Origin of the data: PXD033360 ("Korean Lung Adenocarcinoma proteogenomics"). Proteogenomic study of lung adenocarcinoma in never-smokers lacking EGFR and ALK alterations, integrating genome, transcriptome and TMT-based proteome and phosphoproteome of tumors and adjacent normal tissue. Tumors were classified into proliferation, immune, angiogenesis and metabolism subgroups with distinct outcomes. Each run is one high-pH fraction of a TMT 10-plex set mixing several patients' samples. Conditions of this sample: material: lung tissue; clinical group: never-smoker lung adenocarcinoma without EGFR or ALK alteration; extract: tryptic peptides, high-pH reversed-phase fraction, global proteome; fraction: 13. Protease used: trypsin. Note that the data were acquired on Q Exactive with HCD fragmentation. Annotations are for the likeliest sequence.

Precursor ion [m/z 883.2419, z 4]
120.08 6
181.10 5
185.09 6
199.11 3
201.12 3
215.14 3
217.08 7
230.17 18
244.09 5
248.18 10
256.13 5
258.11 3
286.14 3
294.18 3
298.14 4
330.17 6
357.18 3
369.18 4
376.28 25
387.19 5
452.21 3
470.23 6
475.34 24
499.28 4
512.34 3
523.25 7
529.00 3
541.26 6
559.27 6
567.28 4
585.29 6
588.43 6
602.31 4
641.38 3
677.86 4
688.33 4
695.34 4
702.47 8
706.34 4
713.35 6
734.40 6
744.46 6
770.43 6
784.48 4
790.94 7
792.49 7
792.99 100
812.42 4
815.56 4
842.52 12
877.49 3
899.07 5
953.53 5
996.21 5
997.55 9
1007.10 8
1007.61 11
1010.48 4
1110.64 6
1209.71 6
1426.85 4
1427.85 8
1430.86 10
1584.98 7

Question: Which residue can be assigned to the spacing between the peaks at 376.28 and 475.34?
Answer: For a gap of 99.06, the match is valine (V), with residue mass 99.07.

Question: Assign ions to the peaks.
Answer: 376.28 = y1, 475.34 = y2, 588.43 = y3, 702.47 = y4, 815.56 = y5, 744.46 = y9²⁺, 1584.98 = y10, 792.99 = y10²⁺, 529.00 = y10³⁺, 842.52 = y11²⁺, 899.07 = y12²⁺, 1007.10 = y14²⁺, 286.14 = b3, 387.19 = b4, 559.27 = b6, 706.34 = b7, 784.48 = y10-NH3²⁺, 369.18 = b4-H2O, 470.23 = b5-H2O, 541.26 = b6-H2O, 688.33 = b7-H2O, 181.10 = int. PT-H2O, 199.11 = int. PT, 201.12 = int. VT, 215.14 = int. TL, 217.08 = int. TD, 244.09 = int. DQ, 330.17 = int. SEL, 357.18 = int. ELN, 512.34 = int. PGK(+229.16), 585.29 = int. PTLGTD, 641.38 = int. PGK(+229.16)E, 770.43 = int. PGK(+229.16)EE, 120.08 = imm(F), 230.17 = whole tag, 1007.61 = y14²⁺ isotope

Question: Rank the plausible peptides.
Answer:
1. ADVTTAFPTLGTDQVSELVPGK(+229.16)EELNIVK(+229.16) [99%]

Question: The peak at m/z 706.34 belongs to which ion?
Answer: That peak, m/z 706.34, is b7: the first 7 residues (ADVTTAF), charge 1+.